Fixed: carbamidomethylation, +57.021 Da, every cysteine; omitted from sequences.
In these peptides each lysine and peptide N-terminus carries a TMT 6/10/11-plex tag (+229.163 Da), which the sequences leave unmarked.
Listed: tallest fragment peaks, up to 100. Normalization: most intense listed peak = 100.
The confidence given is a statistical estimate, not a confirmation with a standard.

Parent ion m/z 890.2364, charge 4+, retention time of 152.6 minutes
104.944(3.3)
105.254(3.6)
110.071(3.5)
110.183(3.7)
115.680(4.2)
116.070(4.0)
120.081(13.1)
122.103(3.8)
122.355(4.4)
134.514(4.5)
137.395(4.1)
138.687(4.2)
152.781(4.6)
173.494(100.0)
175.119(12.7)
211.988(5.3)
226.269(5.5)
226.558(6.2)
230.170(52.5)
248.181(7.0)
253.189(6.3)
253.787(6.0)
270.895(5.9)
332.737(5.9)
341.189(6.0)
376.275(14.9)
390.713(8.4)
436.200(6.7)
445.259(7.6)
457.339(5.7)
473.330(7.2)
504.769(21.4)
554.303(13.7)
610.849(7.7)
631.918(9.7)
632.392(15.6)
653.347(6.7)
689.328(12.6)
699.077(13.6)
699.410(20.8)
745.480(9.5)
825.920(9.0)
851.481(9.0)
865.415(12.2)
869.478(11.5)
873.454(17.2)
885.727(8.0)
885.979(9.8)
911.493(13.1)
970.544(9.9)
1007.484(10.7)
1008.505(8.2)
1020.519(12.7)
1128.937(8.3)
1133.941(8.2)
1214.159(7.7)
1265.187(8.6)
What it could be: {"NEESLAFVQTDKPIYKPEQTVMFR": "90%"}
PTMs: only the fixed ones
Chemical formula: C153[13C]12H260N35[15N]3O46S
Calculated mass: 3556.9208 Da
Error: -1.2 ppm
Matched intensity: 35%
Backbone bonds with an ion: 8 of 23
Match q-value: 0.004
Neutral mass: 3556.916 Da
Order not fixed by the main ion series: N1-S4, L5-A6, V8-D11, P13-K16, P17-Q19, T20-F23
Annotation: 175.119 is y1, 653.347 is y5, 1007.484 is y8, 869.478 is y12++, 699.077 is y13+++, 689.328 is b4, 873.454 is b6, 1020.519 is b7, 436.200 is y3-NH3, 445.259 is a2, 885.727 is parent-H2O++++, 885.979 is parent-NH3++++, 120.081 is imm F, 230.170 is tag ion, 699.410 is y13+++ isotope

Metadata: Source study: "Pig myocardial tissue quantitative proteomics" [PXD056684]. Source species: Sus scrofa domesticus. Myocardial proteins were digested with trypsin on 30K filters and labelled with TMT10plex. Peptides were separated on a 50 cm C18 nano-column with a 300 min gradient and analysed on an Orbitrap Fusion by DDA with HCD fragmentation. Sample details: strain: Large White; material: myocardial tissue. Digestion of the proteins employed trypsin. Fragmentation was carried out by HCD, with Orbitrap Fusion as the instrument.